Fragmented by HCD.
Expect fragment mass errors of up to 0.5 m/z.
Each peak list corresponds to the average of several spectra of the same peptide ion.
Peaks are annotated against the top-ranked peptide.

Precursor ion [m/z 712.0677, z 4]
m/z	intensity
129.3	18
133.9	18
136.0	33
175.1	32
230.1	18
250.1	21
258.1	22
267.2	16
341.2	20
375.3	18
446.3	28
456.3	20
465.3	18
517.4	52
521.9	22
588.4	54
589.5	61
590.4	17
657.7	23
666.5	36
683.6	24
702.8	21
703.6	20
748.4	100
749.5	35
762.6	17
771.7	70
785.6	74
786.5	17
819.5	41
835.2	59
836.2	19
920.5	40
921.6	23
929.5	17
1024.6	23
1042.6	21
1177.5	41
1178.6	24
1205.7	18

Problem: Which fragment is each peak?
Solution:
- y1, 175.1
- y3, 375.3
- y4, 446.3
- y5, 517.4
- y6, 588.4
- y7, 748.4
- y8, 819.5
- y9, 920.5
- y11, 1177.5
- b2, 267.2
- b7, 929.5
- b7²⁺, 465.3
- b8, 1042.6
- b8²⁺, 521.9
- b9, 1205.7
- b10²⁺, 683.6
- b12²⁺, 785.6
- b13²⁺, 835.2
- b8-H2O, 1024.6
- y11²⁺ or b14³⁺, 589.5
- immonium Y, 136.0
- y7 13C, 749.5
- y9 13C, 921.6
- y11 13C, 1178.6

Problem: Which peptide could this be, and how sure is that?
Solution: EHYLRDDIYC(cam)GFVPC(cam)TAC(cam)AAAAER
How sure: 99%

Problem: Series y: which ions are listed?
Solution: y1, y3, y4, y5, y6, y7, y8, y9 and y11.

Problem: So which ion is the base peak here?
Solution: That's y7 at m/z 748.4, in other words the last 7 residues (CAAAAER), charge 1+.

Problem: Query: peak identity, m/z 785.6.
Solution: The signal at m/z 785.6 corresponds to b12²⁺, namely the first 12 residues (EHYLRDDIYCGF), charge 2+.